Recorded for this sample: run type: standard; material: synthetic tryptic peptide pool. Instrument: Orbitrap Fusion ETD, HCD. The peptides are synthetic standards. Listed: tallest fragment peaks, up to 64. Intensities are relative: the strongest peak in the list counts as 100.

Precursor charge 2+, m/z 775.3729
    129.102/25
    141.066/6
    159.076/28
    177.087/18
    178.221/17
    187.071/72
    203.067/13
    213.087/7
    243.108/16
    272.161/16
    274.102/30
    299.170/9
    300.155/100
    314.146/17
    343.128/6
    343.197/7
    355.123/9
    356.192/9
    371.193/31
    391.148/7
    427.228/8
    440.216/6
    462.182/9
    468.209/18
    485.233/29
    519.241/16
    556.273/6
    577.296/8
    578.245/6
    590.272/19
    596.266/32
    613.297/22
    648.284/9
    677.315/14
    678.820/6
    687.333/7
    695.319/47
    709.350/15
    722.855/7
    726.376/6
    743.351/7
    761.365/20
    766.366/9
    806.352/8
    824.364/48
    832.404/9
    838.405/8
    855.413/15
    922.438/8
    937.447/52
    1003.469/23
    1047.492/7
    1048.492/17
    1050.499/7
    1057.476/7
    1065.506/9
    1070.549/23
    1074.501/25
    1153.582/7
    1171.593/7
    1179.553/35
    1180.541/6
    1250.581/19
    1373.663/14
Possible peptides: {"GEIANQLEKSTSDAS": "high, 99%"}
PTMs: none; Formula: C62H104N18O28; Monoisotopic mass: 1548.7267 Da; Matched intensity: 80%; Termini: one end was not made by the enzyme
What each peak is: 159.076 is a2 | 177.087 is y2 | 187.071 is b2 | 203.067 is int SD | 243.108 is int NQ | 272.161 is a3 | 274.102 is y3-H2O | 299.170 is int IAN | 300.155 is b3 | 314.146 is int ANQ | 343.197 is a4 | 356.192 is int NQL | 371.193 is b4 | 391.148 is int STSD | 427.228 is int IANQ | 462.182 is y5-H2O | 468.209 is b5-NH3 | 485.233 is b5 | 577.296 is b11-H2O++ | 590.272 is y11++ | 596.266 is b6-NH3 | 613.297 is b6 | 677.315 is y7-H2O | 678.820 is b13-NH3++ | 687.333 is b13++ | 695.319 is y7 | 709.350 is b7-NH3 | 722.855 is b14++ | 726.376 is b7 | 766.366 is prec-H2O++ | 806.352 is y8-H2O | 824.364 is y8 | 838.405 is b8-NH3 | 855.413 is b8 | 937.447 is y9 | 1047.492 is y10-H2O | 1048.492 is y10-NH3 | 1065.506 is y10 | 1070.549 is b10 | 1153.582 is b11-H2O | 1171.593 is b11 | 1179.553 is y11 | 1180.541 is y11 13C | 1250.581 is y12 | 1373.663 is b13